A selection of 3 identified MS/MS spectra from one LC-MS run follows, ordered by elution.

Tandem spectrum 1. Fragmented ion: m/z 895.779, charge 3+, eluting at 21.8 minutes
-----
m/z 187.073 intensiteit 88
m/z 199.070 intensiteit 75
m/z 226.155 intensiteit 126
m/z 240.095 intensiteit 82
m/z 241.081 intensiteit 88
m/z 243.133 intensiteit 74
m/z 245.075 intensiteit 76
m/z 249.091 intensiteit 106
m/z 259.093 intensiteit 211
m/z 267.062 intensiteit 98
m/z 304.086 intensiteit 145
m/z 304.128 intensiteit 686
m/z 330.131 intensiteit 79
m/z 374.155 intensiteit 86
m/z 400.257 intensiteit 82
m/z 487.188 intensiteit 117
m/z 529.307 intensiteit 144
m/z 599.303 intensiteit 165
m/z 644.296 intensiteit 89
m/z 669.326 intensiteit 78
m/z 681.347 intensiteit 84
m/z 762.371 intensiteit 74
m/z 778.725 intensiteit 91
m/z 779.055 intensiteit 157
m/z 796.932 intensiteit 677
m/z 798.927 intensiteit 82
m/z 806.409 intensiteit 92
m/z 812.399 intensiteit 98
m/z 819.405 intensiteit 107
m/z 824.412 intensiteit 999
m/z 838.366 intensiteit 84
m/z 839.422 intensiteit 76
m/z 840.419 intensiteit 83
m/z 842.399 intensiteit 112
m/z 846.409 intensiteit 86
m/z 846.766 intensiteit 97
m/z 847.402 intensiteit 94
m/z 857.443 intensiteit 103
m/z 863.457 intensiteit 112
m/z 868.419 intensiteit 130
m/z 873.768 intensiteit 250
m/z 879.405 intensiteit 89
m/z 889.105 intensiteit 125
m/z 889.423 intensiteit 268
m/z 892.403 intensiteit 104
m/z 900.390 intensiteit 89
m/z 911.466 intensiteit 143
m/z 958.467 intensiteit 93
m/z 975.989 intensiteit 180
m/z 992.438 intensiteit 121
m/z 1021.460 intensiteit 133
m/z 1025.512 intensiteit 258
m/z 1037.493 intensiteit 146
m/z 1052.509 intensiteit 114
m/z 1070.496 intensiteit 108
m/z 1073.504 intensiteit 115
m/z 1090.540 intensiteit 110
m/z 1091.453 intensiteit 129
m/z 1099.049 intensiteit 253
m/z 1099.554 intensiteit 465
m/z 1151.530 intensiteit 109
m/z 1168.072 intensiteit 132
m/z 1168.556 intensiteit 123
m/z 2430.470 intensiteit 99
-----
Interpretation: M[+15.9949]TTHFVEGGDHGNREDKINQLIR with an M+2 precursor
Probability: 0.90
Alternatives: none found
Molecular formula: C112H179N37O38S
Intensity explained: 35%
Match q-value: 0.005
What each peak is:
-----
m/z 187.073 intensiteit 88 <n/a>
m/z 199.070 intensiteit 75 <n/a>
m/z 226.155 intensiteit 126 <n/a>
m/z 240.095 intensiteit 82 <n/a>
m/z 241.081 intensiteit 88 <n/a>
m/z 243.133 intensiteit 74 <n/a>
m/z 245.075 intensiteit 76 <n/a>
m/z 249.091 intensiteit 106 <b2>
m/z 259.093 intensiteit 211 <n/a>
m/z 267.062 intensiteit 98 <n/a>
m/z 304.086 intensiteit 145 <n/a>
m/z 304.128 intensiteit 686 <n/a>
m/z 330.131 intensiteit 79 <n/a>
m/z 374.155 intensiteit 86 <n/a>
m/z 400.257 intensiteit 82 <n/a>
m/z 487.188 intensiteit 117 <b4>
m/z 529.307 intensiteit 144 <n/a>
m/z 599.303 intensiteit 165 <n/a>
m/z 644.296 intensiteit 89 <n/a>
m/z 669.326 intensiteit 78 <n/a>
m/z 681.347 intensiteit 84 <n/a>
m/z 762.371 intensiteit 74 <n/a>
m/z 778.725 intensiteit 91 <y20+++>
m/z 779.055 intensiteit 157 <y20+++ isotope>
m/z 796.932 intensiteit 677 <y13++>
m/z 798.927 intensiteit 82 <n/a>
m/z 806.409 intensiteit 92 <n/a>
m/z 812.399 intensiteit 98 <n/a>
m/z 819.405 intensiteit 107 <n/a>
m/z 824.412 intensiteit 999 <n/a>
m/z 838.366 intensiteit 84 <n/a>
m/z 839.422 intensiteit 76 <n/a>
m/z 840.419 intensiteit 83 <n/a>
m/z 842.399 intensiteit 112 <n/a>
m/z 846.409 intensiteit 86 <n/a>
m/z 846.766 intensiteit 97 <n/a>
m/z 847.402 intensiteit 94 <n/a>
m/z 857.443 intensiteit 103 <n/a>
m/z 863.457 intensiteit 112 <n/a>
m/z 868.419 intensiteit 130 <n/a>
m/z 873.768 intensiteit 250 <prec-CH4SO+++>
m/z 879.405 intensiteit 89 <n/a>
m/z 889.105 intensiteit 125 <prec-H2O+++>
m/z 889.423 intensiteit 268 <prec-NH3+++>
m/z 892.403 intensiteit 104 <n/a>
m/z 900.390 intensiteit 89 <b16++>
m/z 911.466 intensiteit 143 <y16++>
m/z 958.467 intensiteit 93 <n/a>
m/z 975.989 intensiteit 180 <y17++>
m/z 992.438 intensiteit 121 <n/a>
m/z 1021.460 intensiteit 133 <n/a>
m/z 1025.512 intensiteit 258 <y18++>
m/z 1037.493 intensiteit 146 <n/a>
m/z 1052.509 intensiteit 114 <n/a>
m/z 1070.496 intensiteit 108 <n/a>
m/z 1073.504 intensiteit 115 <n/a>
m/z 1090.540 intensiteit 110 <y19-NH3++>
m/z 1091.453 intensiteit 129 <b10>
m/z 1099.049 intensiteit 253 <y19++>
m/z 1099.554 intensiteit 465 <y19++ isotope>
m/z 1151.530 intensiteit 109 <n/a>
m/z 1168.072 intensiteit 132 <n/a>
m/z 1168.556 intensiteit 123 <n/a>
m/z 2430.470 intensiteit 99 <n/a>
-----

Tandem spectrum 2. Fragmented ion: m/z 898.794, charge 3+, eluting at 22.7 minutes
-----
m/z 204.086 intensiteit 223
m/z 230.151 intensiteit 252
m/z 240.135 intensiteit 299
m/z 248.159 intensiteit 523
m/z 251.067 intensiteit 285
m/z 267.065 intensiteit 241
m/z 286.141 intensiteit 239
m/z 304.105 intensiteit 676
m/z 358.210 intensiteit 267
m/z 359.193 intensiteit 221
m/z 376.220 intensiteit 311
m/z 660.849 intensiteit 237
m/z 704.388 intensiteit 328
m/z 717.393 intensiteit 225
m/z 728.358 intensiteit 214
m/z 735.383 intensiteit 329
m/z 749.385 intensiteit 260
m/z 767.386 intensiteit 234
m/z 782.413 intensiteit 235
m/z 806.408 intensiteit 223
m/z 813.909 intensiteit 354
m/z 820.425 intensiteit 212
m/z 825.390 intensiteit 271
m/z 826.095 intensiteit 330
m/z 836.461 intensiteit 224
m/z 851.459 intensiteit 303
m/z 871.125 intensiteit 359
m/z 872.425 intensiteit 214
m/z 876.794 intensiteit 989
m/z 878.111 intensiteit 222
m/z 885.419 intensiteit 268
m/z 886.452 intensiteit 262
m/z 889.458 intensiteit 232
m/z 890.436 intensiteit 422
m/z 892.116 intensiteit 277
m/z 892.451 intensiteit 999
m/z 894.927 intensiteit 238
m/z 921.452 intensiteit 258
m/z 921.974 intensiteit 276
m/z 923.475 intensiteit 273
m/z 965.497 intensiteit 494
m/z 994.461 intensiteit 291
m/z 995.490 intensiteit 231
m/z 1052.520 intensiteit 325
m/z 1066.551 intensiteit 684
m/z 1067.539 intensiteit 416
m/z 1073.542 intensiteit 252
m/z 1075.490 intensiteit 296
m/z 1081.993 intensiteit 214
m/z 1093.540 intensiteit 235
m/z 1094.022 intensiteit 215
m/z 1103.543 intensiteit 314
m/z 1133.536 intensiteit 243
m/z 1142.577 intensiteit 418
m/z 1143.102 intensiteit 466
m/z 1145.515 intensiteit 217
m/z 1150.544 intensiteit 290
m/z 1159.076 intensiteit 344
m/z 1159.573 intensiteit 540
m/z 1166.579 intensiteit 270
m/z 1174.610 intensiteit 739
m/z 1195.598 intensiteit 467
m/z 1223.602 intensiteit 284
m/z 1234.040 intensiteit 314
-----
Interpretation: SEKPPRVEEKGM[+15.9949]LETNFNTLQTK with an M+2 precursor
Probability: 0.90
Alternatives: none found
Molecular formula: C115H190N32O40S
Intensity explained: 48%
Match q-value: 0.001
What each peak is:
-----
m/z 204.086 intensiteit 223 <n/a>
m/z 230.151 intensiteit 252 <y2-H2O>
m/z 240.135 intensiteit 299 <n/a>
m/z 248.159 intensiteit 523 <y2>
m/z 251.067 intensiteit 285 <n/a>
m/z 267.065 intensiteit 241 <n/a>
m/z 286.141 intensiteit 239 <n/a>
m/z 304.105 intensiteit 676 <n/a>
m/z 358.210 intensiteit 267 <y3-H2O>
m/z 359.193 intensiteit 221 <y3-NH3>
m/z 376.220 intensiteit 311 <y3>
m/z 660.849 intensiteit 237 <n/a>
m/z 704.388 intensiteit 328 <y6>
m/z 717.393 intensiteit 225 <n/a>
m/z 728.358 intensiteit 214 <y12++>
m/z 735.383 intensiteit 329 <n/a>
m/z 749.385 intensiteit 260 <b13++>
m/z 767.386 intensiteit 234 <n/a>
m/z 782.413 intensiteit 235 <n/a>
m/z 806.408 intensiteit 223 <n/a>
m/z 813.909 intensiteit 354 <b14++>
m/z 820.425 intensiteit 212 <n/a>
m/z 825.390 intensiteit 271 <n/a>
m/z 826.095 intensiteit 330 <y21+++>
m/z 836.461 intensiteit 224 <n/a>
m/z 851.459 intensiteit 303 <y7>
m/z 871.125 intensiteit 359 <n/a>
m/z 872.425 intensiteit 214 <n/a>
m/z 876.794 intensiteit 989 <prec-CH4SO+++>
m/z 878.111 intensiteit 222 <n/a>
m/z 885.419 intensiteit 268 <n/a>
m/z 886.452 intensiteit 262 <n/a>
m/z 889.458 intensiteit 232 <n/a>
m/z 890.436 intensiteit 422 <n/a>
m/z 892.116 intensiteit 277 <prec-H2O+++>
m/z 892.451 intensiteit 999 <prec-NH3+++>
m/z 894.927 intensiteit 238 <n/a>
m/z 921.452 intensiteit 258 <b16++>
m/z 921.974 intensiteit 276 <n/a>
m/z 923.475 intensiteit 273 <n/a>
m/z 965.497 intensiteit 494 <y8>
m/z 994.461 intensiteit 291 <n/a>
m/z 995.490 intensiteit 231 <n/a>
m/z 1052.520 intensiteit 325 <b9>
m/z 1066.551 intensiteit 684 <y9>
m/z 1067.539 intensiteit 416 <n/a>
m/z 1073.542 intensiteit 252 <n/a>
m/z 1075.490 intensiteit 296 <n/a>
m/z 1081.993 intensiteit 214 <n/a>
m/z 1093.540 intensiteit 235 <b19-H2O++>
m/z 1094.022 intensiteit 215 <b19-NH3++>
m/z 1103.543 intensiteit 314 <n/a>
m/z 1133.536 intensiteit 243 <n/a>
m/z 1142.577 intensiteit 418 <n/a>
m/z 1143.102 intensiteit 466 <n/a>
m/z 1145.515 intensiteit 217 <n/a>
m/z 1150.544 intensiteit 290 <b20-NH3++>
m/z 1159.076 intensiteit 344 <b20++>
m/z 1159.573 intensiteit 540 <b20++ isotope>
m/z 1166.579 intensiteit 270 <n/a>
m/z 1174.610 intensiteit 739 <y20++>
m/z 1195.598 intensiteit 467 <y10>
m/z 1223.602 intensiteit 284 <n/a>
m/z 1234.040 intensiteit 314 <n/a>
-----

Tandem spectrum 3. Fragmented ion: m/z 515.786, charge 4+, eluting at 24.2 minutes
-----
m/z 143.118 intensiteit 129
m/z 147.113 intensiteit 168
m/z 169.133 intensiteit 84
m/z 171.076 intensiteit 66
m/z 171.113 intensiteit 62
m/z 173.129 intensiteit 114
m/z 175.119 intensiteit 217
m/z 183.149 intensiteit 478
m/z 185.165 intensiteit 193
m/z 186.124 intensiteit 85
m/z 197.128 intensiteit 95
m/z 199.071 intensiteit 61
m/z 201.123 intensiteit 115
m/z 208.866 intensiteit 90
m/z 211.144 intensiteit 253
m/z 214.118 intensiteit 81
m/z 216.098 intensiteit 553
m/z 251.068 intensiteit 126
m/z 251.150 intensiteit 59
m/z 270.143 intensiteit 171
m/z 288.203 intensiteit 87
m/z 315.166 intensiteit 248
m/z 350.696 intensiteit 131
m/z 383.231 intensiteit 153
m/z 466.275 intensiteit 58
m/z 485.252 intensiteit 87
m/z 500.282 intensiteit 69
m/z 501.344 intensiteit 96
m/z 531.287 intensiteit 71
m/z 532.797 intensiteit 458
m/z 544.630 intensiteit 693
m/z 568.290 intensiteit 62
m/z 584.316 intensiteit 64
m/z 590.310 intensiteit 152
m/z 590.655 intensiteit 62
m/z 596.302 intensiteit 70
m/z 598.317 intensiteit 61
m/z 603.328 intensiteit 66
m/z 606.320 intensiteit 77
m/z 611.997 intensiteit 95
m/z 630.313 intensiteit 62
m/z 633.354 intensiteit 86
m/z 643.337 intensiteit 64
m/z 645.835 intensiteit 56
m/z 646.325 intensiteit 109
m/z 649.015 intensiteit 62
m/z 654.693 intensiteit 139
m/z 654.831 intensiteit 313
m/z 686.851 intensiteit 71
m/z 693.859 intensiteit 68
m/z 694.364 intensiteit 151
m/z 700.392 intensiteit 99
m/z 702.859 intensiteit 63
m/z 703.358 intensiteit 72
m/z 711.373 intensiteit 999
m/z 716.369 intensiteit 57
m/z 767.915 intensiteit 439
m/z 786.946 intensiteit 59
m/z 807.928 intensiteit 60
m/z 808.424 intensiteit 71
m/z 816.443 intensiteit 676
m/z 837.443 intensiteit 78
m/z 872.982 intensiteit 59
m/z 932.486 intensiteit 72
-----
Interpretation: TNVIPIIEDARHPHKYR with an M+1 precursor
Probability: 0.99
Alternatives: none found
Molecular formula: C92H147N29O25
Intensity explained: 64%
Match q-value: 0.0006
What each peak is:
-----
m/z 143.118 intensiteit 129 <n/a>
m/z 147.113 intensiteit 168 <n/a>
m/z 169.133 intensiteit 84 <n/a>
m/z 171.076 intensiteit 66 <n/a>
m/z 171.113 intensiteit 62 <n/a>
m/z 173.129 intensiteit 114 <n/a>
m/z 175.119 intensiteit 217 <y1>
m/z 183.149 intensiteit 478 <int IP-CO>
m/z 185.165 intensiteit 193 <n/a>
m/z 186.124 intensiteit 85 <int NV-CO>
m/z 197.128 intensiteit 95 <n/a>
m/z 199.071 intensiteit 61 <b2-NH3>
m/z 201.123 intensiteit 115 <n/a>
m/z 208.866 intensiteit 90 <n/a>
m/z 211.144 intensiteit 253 <int IP>
m/z 214.118 intensiteit 81 <int NV>
m/z 216.098 intensiteit 553 <b2>
m/z 251.068 intensiteit 126 <n/a>
m/z 251.150 intensiteit 59 <n/a>
m/z 270.143 intensiteit 171 <n/a>
m/z 288.203 intensiteit 87 <n/a>
m/z 315.166 intensiteit 248 <b3>
m/z 350.696 intensiteit 131 <y5++>
m/z 383.231 intensiteit 153 <n/a>
m/z 466.275 intensiteit 58 <y3>
m/z 485.252 intensiteit 87 <n/a>
m/z 500.282 intensiteit 69 <n/a>
m/z 501.344 intensiteit 96 <n/a>
m/z 531.287 intensiteit 71 <n/a>
m/z 532.797 intensiteit 458 <y8++>
m/z 544.630 intensiteit 693 <y13+++>
m/z 568.290 intensiteit 62 <n/a>
m/z 584.316 intensiteit 64 <n/a>
m/z 590.310 intensiteit 152 <y9++>
m/z 590.655 intensiteit 62 <n/a>
m/z 596.302 intensiteit 70 <n/a>
m/z 598.317 intensiteit 61 <n/a>
m/z 603.328 intensiteit 66 <n/a>
m/z 606.320 intensiteit 77 <n/a>
m/z 611.997 intensiteit 95 <n/a>
m/z 630.313 intensiteit 62 <n/a>
m/z 633.354 intensiteit 86 <n/a>
m/z 643.337 intensiteit 64 <n/a>
m/z 645.835 intensiteit 56 <n/a>
m/z 646.325 intensiteit 109 <n/a>
m/z 649.015 intensiteit 62 <n/a>
m/z 654.693 intensiteit 139 <n/a>
m/z 654.831 intensiteit 313 <y10++>
m/z 686.851 intensiteit 71 <n/a>
m/z 693.859 intensiteit 68 <n/a>
m/z 694.364 intensiteit 151 <n/a>
m/z 700.392 intensiteit 99 <y5>
m/z 702.859 intensiteit 63 <y11-NH3++>
m/z 703.358 intensiteit 72 <y11-NH3++ isotope>
m/z 711.373 intensiteit 999 <y11++>
m/z 716.369 intensiteit 57 <n/a>
m/z 767.915 intensiteit 439 <y12++>
m/z 786.946 intensiteit 59 <n/a>
m/z 807.928 intensiteit 60 <y13-NH3++>
m/z 808.424 intensiteit 71 <y13-NH3++ isotope>
m/z 816.443 intensiteit 676 <y13++>
m/z 837.443 intensiteit 78 <y6>
m/z 872.982 intensiteit 59 <y14++>
m/z 932.486 intensiteit 72 <n/a>
-----

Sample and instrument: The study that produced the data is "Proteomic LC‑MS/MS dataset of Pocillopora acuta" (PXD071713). Species sampled: Pocillopora acuta. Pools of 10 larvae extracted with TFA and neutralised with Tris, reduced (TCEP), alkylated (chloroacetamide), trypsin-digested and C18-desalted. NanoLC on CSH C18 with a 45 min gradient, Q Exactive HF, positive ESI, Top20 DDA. The sample: material: whole larvae (pool of 10); time: planula larva. Proteins were proteolysed with trypsin. Acquisition details: instrument Q Exactive HF, fragmentation HCD.